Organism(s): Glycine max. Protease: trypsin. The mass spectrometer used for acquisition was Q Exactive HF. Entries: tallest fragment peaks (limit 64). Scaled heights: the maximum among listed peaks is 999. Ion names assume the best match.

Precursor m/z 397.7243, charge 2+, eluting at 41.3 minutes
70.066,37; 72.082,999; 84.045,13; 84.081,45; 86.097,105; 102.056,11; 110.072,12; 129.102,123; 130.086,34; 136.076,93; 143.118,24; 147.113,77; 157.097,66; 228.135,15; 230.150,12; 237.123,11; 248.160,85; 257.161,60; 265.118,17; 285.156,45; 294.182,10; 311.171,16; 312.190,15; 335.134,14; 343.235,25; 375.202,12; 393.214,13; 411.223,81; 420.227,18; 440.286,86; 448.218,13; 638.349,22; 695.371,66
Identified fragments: 72.082 imm(V); 84.081 imm(K-NH3); 86.097 imm(L/I); 129.102 a2; 130.086 y1-NH3; 136.076 imm(Y); 147.113 y1; 157.097 b2; 228.135 int. GGI; 230.150 y2-H2O; 237.123 int. YT-CO; 248.160 y2; 265.118 int. YT; 285.156 int. GGGI; 393.214 y3-H2O; 411.223 y3; 638.349 y6; 695.371 y7
Potential peptides:
  VGGGIYTK (high, 99%)
Modified residues: none; Calculated mass: 793.4334 Da; Precursor mass error: +0.8 ppm; Share of listed intensity explained: 84%; Backbone bonds with an ion: 5 of 7; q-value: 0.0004; Residues whose order the peaks leave open: G3-I5